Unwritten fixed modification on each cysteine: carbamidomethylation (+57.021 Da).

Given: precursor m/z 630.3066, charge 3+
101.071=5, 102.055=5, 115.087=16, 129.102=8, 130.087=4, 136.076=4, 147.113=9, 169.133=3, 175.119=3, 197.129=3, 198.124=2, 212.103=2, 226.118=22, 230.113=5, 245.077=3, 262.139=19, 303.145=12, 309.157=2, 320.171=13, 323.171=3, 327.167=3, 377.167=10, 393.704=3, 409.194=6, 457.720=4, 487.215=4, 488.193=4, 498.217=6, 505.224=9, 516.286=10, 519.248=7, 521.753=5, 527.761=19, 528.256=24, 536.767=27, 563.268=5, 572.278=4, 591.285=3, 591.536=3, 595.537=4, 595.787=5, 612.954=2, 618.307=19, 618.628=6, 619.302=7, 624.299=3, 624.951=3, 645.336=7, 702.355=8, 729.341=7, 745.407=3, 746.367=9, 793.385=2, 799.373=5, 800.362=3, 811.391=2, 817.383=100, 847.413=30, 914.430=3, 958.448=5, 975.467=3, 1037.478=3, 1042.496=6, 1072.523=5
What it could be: {"YRPVEGDPQTQLQDDK": 0.99}
Mods: none | Precursor error: +0.9 ppm | Intensity explained: 86% | From protein: Single Ig IL-1-related receptor (SIGIRR, Q6IA17) | Organism: Homo sapiens | Observed mass: 1887.898 Da | Residues whose order the peaks leave open: Y1-R2, P3-V4
Fragment assignments:
y1	147.11
y2	262.14
y3	377.17
y4	505.22
y5	618.31
y6	746.37
y7	847.41
y8	975.47
y9	1072.52
y9++	536.77
b2	320.17
b4	516.29
b5	645.34
b5++	323.17
b6	702.36
b7	817.38
b7++	409.19
b8	914.43
b8++	457.72
b9	1042.50
b9++	521.75
b10++	572.28
y1-H2O	129.10
y1-NH3	130.09
y4-H2O	487.22
y4-NH3	488.19
y6-NH3	729.34
y8-NH3	958.45
y9-H2O++	527.76
y9-NH3++	528.26
b2-NH3	303.15
b7-H2O	799.37
b7-NH3	800.36
b10-H2O++	563.27
precursor-H2O+++	624.30
PV-CO internal	169.13
PV internal	197.13
PQ-CO internal	198.12
QT-H2O internal	212.10
PQ internal	226.12
QT internal	230.11
PQT-H2O internal	309.16
PQT internal	327.17
PVEGD internal	498.22
immonium Q	101.07
immonium E	102.06
immonium Y	136.08

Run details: Organism(s): Homo sapiens. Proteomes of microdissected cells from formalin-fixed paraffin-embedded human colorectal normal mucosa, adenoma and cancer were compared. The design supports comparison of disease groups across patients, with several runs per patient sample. Conditions of this sample: material: colorectal tissue, microdissected cells (FFPE); clinical group: adenoma. The experiment used HCD for fragmentation.